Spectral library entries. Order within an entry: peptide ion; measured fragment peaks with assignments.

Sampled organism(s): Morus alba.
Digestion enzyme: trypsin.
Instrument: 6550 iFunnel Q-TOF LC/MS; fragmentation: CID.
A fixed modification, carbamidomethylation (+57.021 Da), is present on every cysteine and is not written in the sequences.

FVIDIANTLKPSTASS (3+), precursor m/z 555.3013
[56.048,69] [57.052,95] [60.044,755][imm S]
[70.065,155][imm P] [72.080,150][imm V] [82.943,79]
[84.081,160][imm K-NH3] [86.096,244][imm L/I] [88.036,89]
[106.049,873][y1] [116.071,104] [120.080,428][imm F]
[129.101,77] [141.064,84] [143.114,96]
[157.062,73] [175.071,142][y2-H2O] [185.165,86]
[186.165,88] [188.099,71] [193.081,669][y2]
[201.121,101][int. ID-CO] [218.145,71] [219.149,999][a2]
[229.115,75][int. ID] [229.156,268] [230.156,126]
[237.128,86] [242.158,82] [247.144,475][b2]
[262.091,81] [268.127,93] [329.224,95]
[340.210,113] [357.175,107][int. PSTA] [403.168,109]
[475.252,201][b4] [494.752,80][y10-NH3²⁺] [506.913,84]
[507.666,112] [508.615,72] [531.608,68]
[543.304,120] [549.248,141][y6] [549.292,84][prec-H2O³⁺]
[588.335,75][b5] [601.314,69] [647.353,75]
[652.363,77] [659.378,91][b6] [682.847,151]
[691.370,104] [691.863,93] [692.386,108][b13-NH3²⁺]
[700.368,162][y14-H2O²⁺] [700.887,105][b13²⁺] [706.847,79]
[709.387,81][y14²⁺] [714.398,71] [718.384,117]
[758.842,71] [773.422,82][b7] [856.459,69][b8-H2O]
[1054.625,67]
Probability correct: 99%

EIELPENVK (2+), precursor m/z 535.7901
[86.096,253][imm L/I] [87.098,24][imm L/I M+1] [89.058,49]
[102.056,184][a1] [109.100,33] [112.087,30]
[129.066,22] [136.075,39] [147.111,30][y1]
[153.158,25] [187.141,44] [197.097,37]
[197.127,179] [198.136,30] [209.123,63]
[215.138,285][a2] [225.125,235][b2-H2O] [237.219,21]
[243.133,155][b2] [244.132,21] [276.128,24]
[293.662,70][y5²⁺] [294.169,34] [295.191,19]
[323.128,23] [341.139,48] [345.103,24]
[350.201,59][y6²⁺] [354.166,374][b3-H2O] [355.165,53]
[372.172,44][b3] [404.172,19] [405.715,51][y7-H2O²⁺]
[423.215,135] [439.252,68] [439.622,24]
[440.212,32][int. PENV] [441.207,19] [449.245,23]
[453.752,55] [455.279,30] [464.387,33]
[467.247,48][b4-H2O] [468.251,79] [471.268,19][y8²⁺]
[485.251,30][b4] [489.266,44][y4] [499.771,19]
[518.313,42] [518.912,28] [526.784,49][prec-H2O²⁺]
[541.282,18] [569.030,21] [586.318,999][y5]
[586.995,17] [655.333,73] [699.402,157][y6]
[700.018,19] [736.818,22] [810.430,19][y7-H2O]
[828.439,181][y7] [845.401,29] [916.369,20]
[936.410,21]
Probability correct: 99%

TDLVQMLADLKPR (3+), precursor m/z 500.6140
[72.080,231][imm V] [73.029,142] [74.059,342][a1]
[86.095,999][imm L/I] [87.098,77][imm L/I M+1] [104.051,78][imm M]
[117.099,128] [129.063,112] [129.101,101]
[153.101,91] [171.074,280] [172.109,99]
[182.054,105] [185.160,150] [189.087,294][a2]
[199.065,116] [200.640,162][y3²⁺] [201.123,150]
[217.080,823][b2] [257.176,128][y4²⁺] [260.103,90]
[263.120,88] [272.166,216] [286.140,117]
[328.185,129][int. DLV] [330.164,306][b3] [331.171,120]
[341.220,139][int. LVQ] [351.204,107] [356.161,117]
[373.189,116][int. QML] [383.230,94] [401.238,163][a4]
[406.745,141][y7²⁺] [411.224,107][b4-H2O] [428.584,173][y11³⁺]
[429.230,79][b4] [432.235,140] [439.199,170]
[441.803,150] [450.374,120] [455.257,88]
[472.274,109][y8²⁺] [478.500,73] [483.205,125]
[494.609,86][prec-H2O³⁺] [494.942,91][prec-NH3³⁺] [521.797,74]
[527.298,96][y9-H2O²⁺] [527.803,148] [528.288,152]
[536.304,603][y9²⁺] [542.283,108] [544.294,99]
[557.297,141][b5] [585.838,458][y10²⁺] [624.365,76]
[642.379,457][y11²⁺] [642.892,213] [653.337,82]
[699.890,236][y12²⁺] [700.400,289] [812.503,98][y7]
[1071.591,130][y9]
Probability correct: 99%

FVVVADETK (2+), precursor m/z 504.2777
[72.079,527][imm V] [74.057,69] [86.093,90]
[120.081,441][imm F] [134.990,47] [136.075,176]
[147.111,165][y1] [169.133,151] [171.150,105]
[186.093,111] [197.109,107] [201.125,82]
[219.148,999][a2] [245.640,36] [247.144,524][b2]
[247.347,38] [248.155,154] [250.121,54]
[256.090,117] [275.986,32] [281.163,34]
[289.978,132] [293.142,74] [296.126,41]
[301.896,41] [307.994,197] [312.154,35]
[333.176,47] [335.139,137] [346.213,209][b3]
[354.215,74] [361.211,77] [371.149,81]
[376.186,81] [387.184,45] [389.231,58]
[394.175,50] [396.658,118] [408.212,71]
[418.287,104] [424.180,45] [441.635,146]
[441.974,32] [445.267,70] [445.797,188]
[462.407,98] [466.411,30] [468.402,88]
[486.228,120] [563.266,239][y5] [590.715,140]
[593.304,52] [604.314,103] [623.234,60]
[662.339,395][y6] [667.346,79] [761.403,721][y7]
[761.835,52] [796.313,39] [804.406,52]
[833.414,62] [874.015,41] [896.410,78]
[925.533,48]
Probability correct: 95%

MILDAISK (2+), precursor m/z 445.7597
[70.064,150] [72.080,719] [86.095,413][imm L/I]
[89.061,77] [104.055,104][imm M] [120.079,75]
[126.065,75] [129.099,116] [143.120,153]
[157.097,299] [157.129,77] [160.090,41]
[172.116,85] [185.124,51] [199.181,58]
[202.123,46] [217.136,999][a2] [228.129,46]
[229.118,83][int. LD] [229.150,58] [234.148,63][y2]
[236.061,57] [238.133,72] [245.129,589][b2]
[251.156,72] [281.110,46] [301.162,50]
[302.144,46] [313.224,65] [319.178,49]
[329.179,50] [330.489,62] [348.333,79]
[349.192,56] [358.209,37] [367.226,63]
[369.504,63] [371.794,40] [380.239,41][y7²⁺]
[380.593,39] [396.228,101] [405.205,52]
[418.266,91][y4] [419.124,74] [421.741,72]
[469.724,39] [503.304,57] [533.282,148][y5]
[549.304,69] [550.323,94] [551.293,50]
[552.805,38] [612.326,49] [618.140,66]
[646.380,716][y6] [646.784,64] [647.332,44]
[662.386,81] [668.277,37] [733.420,95]
[759.458,103][y7] [761.345,43] [790.446,125]
[791.439,63]
Probability correct: 90%